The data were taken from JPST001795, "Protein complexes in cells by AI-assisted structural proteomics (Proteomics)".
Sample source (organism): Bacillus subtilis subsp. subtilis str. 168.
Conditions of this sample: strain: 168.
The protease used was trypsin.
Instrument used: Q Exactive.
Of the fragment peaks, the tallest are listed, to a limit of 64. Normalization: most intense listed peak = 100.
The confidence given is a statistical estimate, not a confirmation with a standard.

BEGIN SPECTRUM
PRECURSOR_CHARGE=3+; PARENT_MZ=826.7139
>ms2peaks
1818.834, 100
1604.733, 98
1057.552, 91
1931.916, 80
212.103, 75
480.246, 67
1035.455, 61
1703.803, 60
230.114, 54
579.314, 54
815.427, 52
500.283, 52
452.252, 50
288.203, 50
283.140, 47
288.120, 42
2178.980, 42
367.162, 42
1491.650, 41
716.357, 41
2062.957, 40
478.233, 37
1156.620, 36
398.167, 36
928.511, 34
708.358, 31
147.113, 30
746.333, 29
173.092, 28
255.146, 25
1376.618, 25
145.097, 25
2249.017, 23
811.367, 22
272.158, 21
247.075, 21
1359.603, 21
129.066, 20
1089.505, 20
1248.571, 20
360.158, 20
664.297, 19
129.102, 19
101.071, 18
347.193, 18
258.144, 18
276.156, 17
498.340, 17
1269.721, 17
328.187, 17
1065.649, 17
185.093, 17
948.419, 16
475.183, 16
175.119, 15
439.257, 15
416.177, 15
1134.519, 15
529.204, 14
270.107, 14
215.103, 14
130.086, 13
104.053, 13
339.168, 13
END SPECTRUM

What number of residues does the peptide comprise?
23 residues.

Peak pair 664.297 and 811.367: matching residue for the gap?
The match is phenylalanine (F): gap 147.070, residue mass 147.068.

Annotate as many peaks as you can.
mz,ion
1818.834,y(16)
1604.733,y(14)
1931.916,y(17)
212.103,b(3)-18
1035.455,y(9)
1703.803,y(15)
230.114,b(3)
283.140,b(4)-18
288.120,TAD internal
1491.650,y(13)
2062.957,y(18)
478.233,y(4)
398.167,b(5)-18
147.113,y(1)
746.333,y(13)(2+)
173.092,AT internal
1376.618,y(12)
145.097,AT-28 internal
2249.017,y(20)
811.367,y(7)
247.075,DM internal
1359.603,y(12)-17
129.066,b(2)
1089.505,y(19)(2+)
1248.571,y(11)
360.158,DML internal
664.297,y(6)
129.102,y(1)-18
101.071,a(2)
347.193,y(3)
258.144,y(2)-18
276.156,y(2)
328.187,LDV internal
948.419,y(8)
475.183,DMLD internal
416.177,b(5)
1134.519,y(10)
529.204,b(6)-18
270.107,TAD-18 internal
215.103,DV internal
130.086,y(1)-17
104.053,immonium M

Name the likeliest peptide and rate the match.
GATADMLDVLDQNVSHFADMAEK (prob. 0.99)

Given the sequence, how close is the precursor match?
The calculated value is m/z 826.7140, and the resulting error is -0.2 ppm.